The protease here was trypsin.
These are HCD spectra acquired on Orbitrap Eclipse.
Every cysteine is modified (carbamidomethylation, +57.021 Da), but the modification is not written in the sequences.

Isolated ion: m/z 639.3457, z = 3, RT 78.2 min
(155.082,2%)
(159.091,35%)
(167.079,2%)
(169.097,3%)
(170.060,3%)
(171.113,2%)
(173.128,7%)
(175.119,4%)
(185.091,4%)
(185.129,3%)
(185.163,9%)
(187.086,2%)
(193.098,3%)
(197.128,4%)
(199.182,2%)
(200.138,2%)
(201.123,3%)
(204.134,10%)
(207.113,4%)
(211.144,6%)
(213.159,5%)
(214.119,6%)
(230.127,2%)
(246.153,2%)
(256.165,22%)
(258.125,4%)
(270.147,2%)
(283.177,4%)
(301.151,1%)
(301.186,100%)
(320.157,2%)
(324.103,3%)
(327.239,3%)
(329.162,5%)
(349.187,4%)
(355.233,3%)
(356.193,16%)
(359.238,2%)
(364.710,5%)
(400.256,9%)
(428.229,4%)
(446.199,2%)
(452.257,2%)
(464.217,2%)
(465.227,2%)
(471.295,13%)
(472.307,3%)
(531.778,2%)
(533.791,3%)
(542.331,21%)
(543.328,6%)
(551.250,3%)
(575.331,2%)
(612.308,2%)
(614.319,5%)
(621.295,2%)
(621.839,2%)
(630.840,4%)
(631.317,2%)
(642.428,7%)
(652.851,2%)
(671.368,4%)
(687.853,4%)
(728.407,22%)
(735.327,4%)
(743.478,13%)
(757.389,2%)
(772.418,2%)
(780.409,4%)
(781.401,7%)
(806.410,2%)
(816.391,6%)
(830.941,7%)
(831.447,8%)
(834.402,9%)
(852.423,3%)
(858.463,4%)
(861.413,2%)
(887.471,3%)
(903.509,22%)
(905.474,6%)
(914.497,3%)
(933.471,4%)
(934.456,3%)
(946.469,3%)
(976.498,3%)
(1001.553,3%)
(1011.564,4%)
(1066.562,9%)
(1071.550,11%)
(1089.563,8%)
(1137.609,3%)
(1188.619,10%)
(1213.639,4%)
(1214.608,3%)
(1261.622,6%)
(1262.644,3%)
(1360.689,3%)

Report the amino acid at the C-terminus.
Lysine [K].

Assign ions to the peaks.
204.13 is y2 +GK | 301.19 is y3 +P | 400.26 is y4 +V | 471.30 is y5 +A | 542.33 is y6 +A | 728.41 is y7 +W | 364.71 is y7²⁺ | 914.50 is y9 +SV | 1011.56 is y10 +P | 1213.64 is y12 +DS | 671.37 is y13²⁺ +K | 781.40 is y15²⁺ +GY | 830.94 is y16²⁺ +V | 887.47 is y17²⁺ +I | 256.17 is b3 +AAI | 355.23 is b4 +V | 905.47 is b9 | 1089.56 is b11 +PS | 1188.62 is b12 +V | 687.85 is b13²⁺ +W | 283.18 is y3-H2O | 356.19 is y7-NH3²⁺ | 1071.55 is b11-H2O | 327.24 is a4 | 155.08 is PG internal | 171.11 is AV internal | 185.09 is SP internal | 185.13 is AI internal | 185.16 is IV-CO internal | 197.13 is VP internal | 213.16 is IV internal | 230.13 is WA-CO internal | 258.13 is WA internal | 329.16 is WAA internal | 349.19 is GYK internal | 428.23 is VWAA internal | 464.22 is GYKD internal | 159.09 is imm W | 831.45 is y16²⁺ isotope

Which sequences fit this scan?
AAIVGYKDSPSVWAAVPGK
Conf.: 99%

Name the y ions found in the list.
y2, y3, y4, y5, y6, y7, y9, y10, y12, y13, y15, y16 and y17.